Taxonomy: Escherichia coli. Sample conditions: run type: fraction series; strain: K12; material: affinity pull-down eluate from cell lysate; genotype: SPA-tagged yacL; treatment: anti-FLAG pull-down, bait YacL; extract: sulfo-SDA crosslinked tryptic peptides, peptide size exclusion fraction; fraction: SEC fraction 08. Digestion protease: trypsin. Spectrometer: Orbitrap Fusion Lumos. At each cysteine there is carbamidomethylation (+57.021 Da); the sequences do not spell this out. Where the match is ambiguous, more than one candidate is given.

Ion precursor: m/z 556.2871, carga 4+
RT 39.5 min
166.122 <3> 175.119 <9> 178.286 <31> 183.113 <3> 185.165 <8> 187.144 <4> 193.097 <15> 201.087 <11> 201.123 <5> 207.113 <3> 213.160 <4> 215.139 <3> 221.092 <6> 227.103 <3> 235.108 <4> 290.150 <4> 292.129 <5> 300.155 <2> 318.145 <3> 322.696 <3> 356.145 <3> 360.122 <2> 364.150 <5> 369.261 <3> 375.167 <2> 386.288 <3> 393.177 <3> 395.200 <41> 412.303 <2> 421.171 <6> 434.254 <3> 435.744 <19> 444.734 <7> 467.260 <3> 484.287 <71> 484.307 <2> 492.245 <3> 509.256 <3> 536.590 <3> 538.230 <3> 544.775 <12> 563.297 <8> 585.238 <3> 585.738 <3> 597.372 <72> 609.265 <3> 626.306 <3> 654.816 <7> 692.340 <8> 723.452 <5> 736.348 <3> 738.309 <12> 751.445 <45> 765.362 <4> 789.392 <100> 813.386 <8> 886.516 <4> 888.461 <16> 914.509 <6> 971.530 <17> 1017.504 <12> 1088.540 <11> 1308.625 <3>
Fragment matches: y1 +R (175.12), y3 +MK (434.25), y4 +E (563.30), y5 +E (692.34), y6 +P (789.39), y6^2 (395.20), y7 +V (888.46), y7^2 (444.73), y8 +E (1017.50), y8^2 (509.26), y9 +A (1088.54), y9^2 (544.78), y10^2 +Y (626.31), y11 +G (1308.63), y11^2 (654.82), y12^2 +Y (736.35), y14^2 +PG (813.39), b3 +RLV (369.26), b4 +D (484.29), b5 +L (597.37), b7 +PG (751.45), b8 +Y (914.51), b9 +G (971.53), b4-NH3 (467.26), a7 (723.45), a8 (886.52), int LV-CO (185.17), int GY-CO (193.10), int AE (201.09), int YA-CO (207.11), int LV (213.16), int GY (221.09), int PE (227.10), int YA (235.11), int GYA (292.13), int AEV (300.16), int PGY (318.15), int PEE (356.15), int YAE (364.15), int PGYG (375.17), int GYAE (421.17), int PGYGY (538.23), int PGYGYA (609.27)
Possible identities:
1. RLVDLPGYGYAEVPEEMKR - 0.99
Formula: C99H156N26O30S
Precursor mass error: -0.4 ppm
Share of listed intensity explained: 84%
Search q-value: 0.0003
Species: Escherichia coli
Residues the ladder does not order: R1-V3, P6-G7, M17-K18